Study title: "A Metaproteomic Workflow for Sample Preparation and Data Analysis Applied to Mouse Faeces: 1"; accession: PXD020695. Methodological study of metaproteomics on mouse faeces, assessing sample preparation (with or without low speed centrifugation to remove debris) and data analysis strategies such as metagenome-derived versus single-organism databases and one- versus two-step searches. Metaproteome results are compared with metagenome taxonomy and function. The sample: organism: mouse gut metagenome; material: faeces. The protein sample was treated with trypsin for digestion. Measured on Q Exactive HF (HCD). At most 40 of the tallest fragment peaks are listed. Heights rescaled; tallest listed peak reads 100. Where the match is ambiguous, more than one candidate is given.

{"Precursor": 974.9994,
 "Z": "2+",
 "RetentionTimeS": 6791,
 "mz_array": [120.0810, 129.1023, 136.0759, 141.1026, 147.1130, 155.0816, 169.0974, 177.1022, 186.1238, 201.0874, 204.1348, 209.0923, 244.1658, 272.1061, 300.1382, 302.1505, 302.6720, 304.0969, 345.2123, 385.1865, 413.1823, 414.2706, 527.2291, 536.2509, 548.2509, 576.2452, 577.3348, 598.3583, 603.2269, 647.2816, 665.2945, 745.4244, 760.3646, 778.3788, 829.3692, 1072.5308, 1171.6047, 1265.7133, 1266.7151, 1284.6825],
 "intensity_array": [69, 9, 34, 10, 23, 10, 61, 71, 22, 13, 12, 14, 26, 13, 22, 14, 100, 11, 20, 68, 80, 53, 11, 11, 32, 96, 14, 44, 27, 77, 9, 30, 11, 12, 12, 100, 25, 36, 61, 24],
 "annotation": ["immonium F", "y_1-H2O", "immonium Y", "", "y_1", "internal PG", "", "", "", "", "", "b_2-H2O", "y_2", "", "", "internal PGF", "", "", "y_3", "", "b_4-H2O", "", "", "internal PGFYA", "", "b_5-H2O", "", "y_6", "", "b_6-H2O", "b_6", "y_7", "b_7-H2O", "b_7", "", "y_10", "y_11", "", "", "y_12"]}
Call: EPGFYALVPDDFPGVTPK - fairly confident, 90%
PTMs: none
Monoisotopic mass: 1947.9618 Da
Precursor mass error: +11.5 ppm
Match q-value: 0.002
Neutral mass: 1947.984 Da